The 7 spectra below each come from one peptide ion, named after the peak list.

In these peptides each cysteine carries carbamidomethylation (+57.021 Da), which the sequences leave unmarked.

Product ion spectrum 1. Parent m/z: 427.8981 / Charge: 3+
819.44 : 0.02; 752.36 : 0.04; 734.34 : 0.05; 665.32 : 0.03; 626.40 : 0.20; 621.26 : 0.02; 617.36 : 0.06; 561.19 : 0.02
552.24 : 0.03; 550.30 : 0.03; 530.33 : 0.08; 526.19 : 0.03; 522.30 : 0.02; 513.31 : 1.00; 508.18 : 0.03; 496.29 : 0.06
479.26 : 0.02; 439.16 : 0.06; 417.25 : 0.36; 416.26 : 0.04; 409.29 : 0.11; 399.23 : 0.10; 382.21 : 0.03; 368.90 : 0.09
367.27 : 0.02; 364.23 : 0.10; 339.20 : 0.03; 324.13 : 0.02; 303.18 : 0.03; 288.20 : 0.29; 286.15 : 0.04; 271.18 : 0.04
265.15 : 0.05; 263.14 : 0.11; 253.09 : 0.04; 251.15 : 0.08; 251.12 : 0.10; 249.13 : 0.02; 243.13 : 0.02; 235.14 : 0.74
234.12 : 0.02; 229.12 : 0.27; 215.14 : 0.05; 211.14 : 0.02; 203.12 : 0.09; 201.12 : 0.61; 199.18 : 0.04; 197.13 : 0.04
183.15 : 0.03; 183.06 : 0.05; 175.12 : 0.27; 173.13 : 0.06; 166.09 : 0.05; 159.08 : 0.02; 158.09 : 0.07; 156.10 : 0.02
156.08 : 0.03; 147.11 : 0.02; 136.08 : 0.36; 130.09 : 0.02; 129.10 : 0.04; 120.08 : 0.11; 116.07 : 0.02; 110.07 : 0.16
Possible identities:
1. ILHN[+0.9840]ADSLELR | firm, 98%
Protein's organism: Spodoptera frugiperda
Peak labels: 110.07 imm. H | 158.09 y1-NH3 | 175.12 y1 | 199.18 a2 | 271.18 y2-NH3 | 288.20 y2 | 324.13 internal HN[+0.9840]A | 364.23 b3 | 399.23 y3-H2O | 417.25 y3 | 439.16 internal HN[+0.9840]AD | 479.26 b4 | 522.30 a5 | 530.33 y4 | 550.30 b5 | 617.36 y5 | 665.32 b6 | 734.34 b7-H2O | 752.36 b7

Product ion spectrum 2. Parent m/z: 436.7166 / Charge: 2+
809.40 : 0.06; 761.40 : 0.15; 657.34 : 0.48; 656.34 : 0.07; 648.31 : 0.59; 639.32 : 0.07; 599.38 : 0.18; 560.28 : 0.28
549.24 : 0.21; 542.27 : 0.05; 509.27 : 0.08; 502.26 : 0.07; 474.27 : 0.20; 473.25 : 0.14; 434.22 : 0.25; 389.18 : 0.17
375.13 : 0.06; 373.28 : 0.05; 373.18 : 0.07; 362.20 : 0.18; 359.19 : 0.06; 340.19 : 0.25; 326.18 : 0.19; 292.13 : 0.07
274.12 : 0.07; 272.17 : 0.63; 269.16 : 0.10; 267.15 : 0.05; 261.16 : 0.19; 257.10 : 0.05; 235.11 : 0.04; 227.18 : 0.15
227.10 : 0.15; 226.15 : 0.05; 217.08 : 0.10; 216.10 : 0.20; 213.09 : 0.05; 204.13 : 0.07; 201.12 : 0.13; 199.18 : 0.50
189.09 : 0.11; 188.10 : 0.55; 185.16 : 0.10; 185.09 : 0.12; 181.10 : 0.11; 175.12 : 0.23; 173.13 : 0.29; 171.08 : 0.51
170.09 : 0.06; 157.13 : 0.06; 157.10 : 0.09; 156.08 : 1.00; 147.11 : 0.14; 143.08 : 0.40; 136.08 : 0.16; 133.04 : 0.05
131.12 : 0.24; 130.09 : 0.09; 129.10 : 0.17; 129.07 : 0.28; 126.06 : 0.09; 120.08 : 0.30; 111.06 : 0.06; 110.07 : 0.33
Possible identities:
1. NTPSFGLH | firm, 99%
Peak labels: 110.07 imm. H | 120.08 imm. F | 156.08 y1 | 188.10 a2 | 216.10 b2 | 269.16 y2 | 292.13 internal SFG | 326.18 y3 | 389.18 internal PSFG | 473.25 y4 | 502.26 internal PSFGL | 542.27 y5-H2O | 560.28 y5 | 639.32 y6-H2O | 657.34 y6

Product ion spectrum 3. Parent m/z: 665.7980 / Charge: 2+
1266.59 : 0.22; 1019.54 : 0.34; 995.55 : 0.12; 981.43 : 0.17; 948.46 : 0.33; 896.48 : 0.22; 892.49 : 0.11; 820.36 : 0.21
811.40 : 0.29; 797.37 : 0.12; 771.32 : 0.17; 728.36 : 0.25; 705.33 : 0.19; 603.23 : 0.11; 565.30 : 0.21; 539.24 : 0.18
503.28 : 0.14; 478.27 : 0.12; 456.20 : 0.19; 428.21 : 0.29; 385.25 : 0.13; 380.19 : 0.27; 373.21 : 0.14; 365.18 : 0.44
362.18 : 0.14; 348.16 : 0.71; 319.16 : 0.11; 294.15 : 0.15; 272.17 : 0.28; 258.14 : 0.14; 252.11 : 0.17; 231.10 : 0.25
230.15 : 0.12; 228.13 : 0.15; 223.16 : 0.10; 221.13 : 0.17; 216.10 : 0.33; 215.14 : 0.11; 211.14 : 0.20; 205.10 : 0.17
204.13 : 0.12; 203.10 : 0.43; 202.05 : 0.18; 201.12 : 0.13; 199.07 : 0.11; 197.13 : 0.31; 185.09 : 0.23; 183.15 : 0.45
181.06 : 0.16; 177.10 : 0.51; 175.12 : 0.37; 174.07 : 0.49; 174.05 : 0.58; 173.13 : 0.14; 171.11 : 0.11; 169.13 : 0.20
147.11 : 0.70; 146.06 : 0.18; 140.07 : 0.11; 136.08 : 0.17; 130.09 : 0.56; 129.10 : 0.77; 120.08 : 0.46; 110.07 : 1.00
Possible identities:
1. GFNHM[+15.9949]YSIW[+31.9898]K | good, 90%
Peak labels: 110.07 imm. H | 120.08 imm. F | 129.10 y1-H2O | 130.09 y1-NH3 | 136.08 imm. Y | 147.11 y1 | 177.10 a2 | 205.10 b2 | 348.16 y2-NH3 | 365.18 y2 | 428.21 a4 | 456.20 b4 | 478.27 y3 | 539.24 b5-CH4SO | 565.30 y4 | 603.23 b5 | 728.36 y5 | 811.40 y6-CH4SO | 948.46 y7-CH4SO

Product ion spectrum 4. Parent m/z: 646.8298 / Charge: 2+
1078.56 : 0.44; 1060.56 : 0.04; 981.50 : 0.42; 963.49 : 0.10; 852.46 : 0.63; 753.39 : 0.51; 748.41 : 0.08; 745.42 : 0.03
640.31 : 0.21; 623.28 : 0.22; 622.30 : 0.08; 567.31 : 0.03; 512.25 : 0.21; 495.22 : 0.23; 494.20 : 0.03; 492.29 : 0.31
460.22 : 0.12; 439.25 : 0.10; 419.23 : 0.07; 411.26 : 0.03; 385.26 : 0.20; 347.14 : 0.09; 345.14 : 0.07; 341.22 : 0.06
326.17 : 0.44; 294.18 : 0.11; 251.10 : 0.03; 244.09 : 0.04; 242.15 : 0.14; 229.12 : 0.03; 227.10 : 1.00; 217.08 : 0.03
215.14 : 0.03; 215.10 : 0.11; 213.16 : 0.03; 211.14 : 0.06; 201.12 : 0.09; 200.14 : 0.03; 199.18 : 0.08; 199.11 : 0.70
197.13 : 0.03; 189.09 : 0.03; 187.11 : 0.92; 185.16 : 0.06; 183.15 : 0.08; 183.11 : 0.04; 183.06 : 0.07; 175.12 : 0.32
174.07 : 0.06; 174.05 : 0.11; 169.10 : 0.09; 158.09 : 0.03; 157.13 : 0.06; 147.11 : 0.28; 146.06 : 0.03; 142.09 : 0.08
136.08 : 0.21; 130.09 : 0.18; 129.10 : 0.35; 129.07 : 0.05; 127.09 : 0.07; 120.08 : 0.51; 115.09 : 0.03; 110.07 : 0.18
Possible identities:
1. DVPEVLQW[+31.9898]FK | good, 85%
Protein's organism: Spodoptera frugiperda
Peak labels: 120.08 imm. F | 129.10 y1-H2O | 130.09 y1-NH3 | 147.11 y1 | 185.16 internal VL-CO | 187.11 a2 | 197.13 internal VP | 199.11 internal PE-CO | 201.12 internal EV-CO | 213.16 internal VL | 215.10 b2 | 227.10 internal PE | 229.12 internal EV | 242.15 internal LQ | 294.18 y2 | 326.17 internal VPE | 341.22 internal VLQ | 347.14 internal QW[+31.9898] | 439.25 internal PEVL | 460.22 internal LQW[+31.9898] | 494.20 internal QW[+31.9898]F | 495.22 y3-NH3 | 512.25 y3 | 567.31 internal PEVLQ | 622.30 y4-H2O | 623.28 y4-NH3 | 640.31 y4 | 753.39 y5 | 852.46 y6 | 963.49 y7-H2O | 981.50 y7 | 1060.56 y8-H2O | 1078.56 y8

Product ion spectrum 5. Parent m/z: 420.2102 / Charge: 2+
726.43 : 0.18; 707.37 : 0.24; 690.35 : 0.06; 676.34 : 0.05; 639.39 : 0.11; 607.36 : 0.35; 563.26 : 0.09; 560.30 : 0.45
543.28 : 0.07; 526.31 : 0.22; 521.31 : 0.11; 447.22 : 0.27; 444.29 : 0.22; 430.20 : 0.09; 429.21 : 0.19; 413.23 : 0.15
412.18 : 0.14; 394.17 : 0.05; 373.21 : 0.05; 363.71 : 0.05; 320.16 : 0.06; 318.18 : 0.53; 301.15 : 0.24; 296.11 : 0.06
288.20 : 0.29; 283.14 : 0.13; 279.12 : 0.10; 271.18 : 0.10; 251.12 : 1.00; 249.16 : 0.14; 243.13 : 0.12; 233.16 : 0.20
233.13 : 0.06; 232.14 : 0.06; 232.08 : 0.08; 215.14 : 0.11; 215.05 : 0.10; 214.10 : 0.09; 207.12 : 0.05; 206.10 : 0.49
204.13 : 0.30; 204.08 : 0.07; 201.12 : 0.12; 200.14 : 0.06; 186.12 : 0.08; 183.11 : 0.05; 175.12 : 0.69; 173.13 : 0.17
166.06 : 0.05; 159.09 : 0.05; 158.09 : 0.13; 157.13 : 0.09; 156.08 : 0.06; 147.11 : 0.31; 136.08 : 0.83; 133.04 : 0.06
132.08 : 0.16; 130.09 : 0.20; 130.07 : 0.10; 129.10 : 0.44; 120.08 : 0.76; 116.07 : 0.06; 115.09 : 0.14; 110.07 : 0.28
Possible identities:
1. MFLENGK picked at isotope +1 | firm, 99%
Peak labels: 120.08 imm. F | 129.10 y1-H2O | 130.09 y1-NH3 | 147.11 y1 | 186.12 y2-H2O | 204.13 y2 | 251.12 a2 | 279.12 b2 | 301.15 y3-NH3 | 318.18 y3 | 429.21 y4-H2O | 430.20 y4-NH3 | 447.22 y4 | 543.28 y5-NH3 | 560.30 y5 | 690.35 y6-NH3 | 707.37 y6

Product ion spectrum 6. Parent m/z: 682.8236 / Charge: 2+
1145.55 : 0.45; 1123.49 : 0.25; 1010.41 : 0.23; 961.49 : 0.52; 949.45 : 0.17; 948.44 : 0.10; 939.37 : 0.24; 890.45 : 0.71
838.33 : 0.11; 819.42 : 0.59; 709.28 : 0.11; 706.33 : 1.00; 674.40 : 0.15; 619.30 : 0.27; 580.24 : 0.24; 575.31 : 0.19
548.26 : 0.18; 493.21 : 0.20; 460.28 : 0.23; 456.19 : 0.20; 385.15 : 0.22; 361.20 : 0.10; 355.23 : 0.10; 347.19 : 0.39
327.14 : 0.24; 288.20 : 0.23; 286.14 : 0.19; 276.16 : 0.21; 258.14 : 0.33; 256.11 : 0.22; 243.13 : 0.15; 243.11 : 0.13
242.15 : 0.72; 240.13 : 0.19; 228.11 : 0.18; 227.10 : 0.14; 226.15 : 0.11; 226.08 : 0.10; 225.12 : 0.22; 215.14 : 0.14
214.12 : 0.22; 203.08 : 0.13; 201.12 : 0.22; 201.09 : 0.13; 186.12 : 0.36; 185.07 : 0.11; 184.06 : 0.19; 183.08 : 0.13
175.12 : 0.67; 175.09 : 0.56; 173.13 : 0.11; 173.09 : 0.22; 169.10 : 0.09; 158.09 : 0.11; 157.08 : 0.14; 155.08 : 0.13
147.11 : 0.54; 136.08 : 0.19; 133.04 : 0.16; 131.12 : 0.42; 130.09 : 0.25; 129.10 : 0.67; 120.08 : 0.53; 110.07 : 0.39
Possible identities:
1. GDLENQMDIAEK picked at isotope +2 | good, 90%
Peak labels: 129.10 y1-H2O | 130.09 y1-NH3 | 147.11 y1 | 258.14 a3 | 276.16 y2 | 286.14 b3 | 347.19 y3 | 460.28 y4 | 575.31 y5 | 706.33 y6 | 948.44 y8 | 949.45 y8 13C

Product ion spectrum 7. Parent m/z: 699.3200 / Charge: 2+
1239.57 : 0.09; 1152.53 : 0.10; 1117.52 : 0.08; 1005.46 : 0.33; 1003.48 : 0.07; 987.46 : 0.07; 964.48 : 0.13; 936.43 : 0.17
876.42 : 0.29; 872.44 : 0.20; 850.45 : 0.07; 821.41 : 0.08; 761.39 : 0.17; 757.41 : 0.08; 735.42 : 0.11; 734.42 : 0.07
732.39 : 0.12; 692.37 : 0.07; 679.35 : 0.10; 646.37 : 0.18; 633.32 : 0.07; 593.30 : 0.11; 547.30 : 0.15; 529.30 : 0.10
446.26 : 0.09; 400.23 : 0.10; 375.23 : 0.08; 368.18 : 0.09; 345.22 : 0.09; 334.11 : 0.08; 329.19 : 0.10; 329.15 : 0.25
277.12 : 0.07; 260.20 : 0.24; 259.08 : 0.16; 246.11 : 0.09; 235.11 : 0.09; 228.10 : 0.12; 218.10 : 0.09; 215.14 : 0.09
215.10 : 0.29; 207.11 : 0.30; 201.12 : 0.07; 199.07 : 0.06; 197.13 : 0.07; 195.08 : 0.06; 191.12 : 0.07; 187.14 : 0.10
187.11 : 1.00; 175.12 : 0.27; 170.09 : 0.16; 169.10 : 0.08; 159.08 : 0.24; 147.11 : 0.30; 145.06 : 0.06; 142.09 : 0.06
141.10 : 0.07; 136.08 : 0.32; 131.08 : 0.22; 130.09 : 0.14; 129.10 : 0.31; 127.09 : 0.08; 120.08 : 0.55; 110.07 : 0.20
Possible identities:
1. SASFEDDVFAGPR | firm, 99%
Protein's organism: Spodoptera frugiperda
Peak labels: 120.08 imm. F | 131.08 a2 | 159.08 b2 | 175.12 y1 | 228.10 b3-H2O | 246.11 b3 | 329.19 y3 | 400.23 y4 | 547.30 y5 | 646.37 y6 | 761.39 y7 | 876.42 y8 | 987.46 y9-H2O | 1005.46 y9 | 1152.53 y10 | 1239.57 y11

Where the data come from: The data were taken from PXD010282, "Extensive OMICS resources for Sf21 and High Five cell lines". The study covers Spodoptera frugiperda and Trichoplusia ni. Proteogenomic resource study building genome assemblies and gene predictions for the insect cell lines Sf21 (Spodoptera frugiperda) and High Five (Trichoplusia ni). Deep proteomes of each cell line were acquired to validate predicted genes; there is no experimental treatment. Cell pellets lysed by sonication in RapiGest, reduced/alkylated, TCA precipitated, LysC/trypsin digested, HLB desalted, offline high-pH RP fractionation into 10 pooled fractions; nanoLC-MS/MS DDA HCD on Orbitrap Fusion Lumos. enzyme=trypsin. Multiply charged fragments may be listed at their singly charged m/z, since the data were charge-deconvoluted.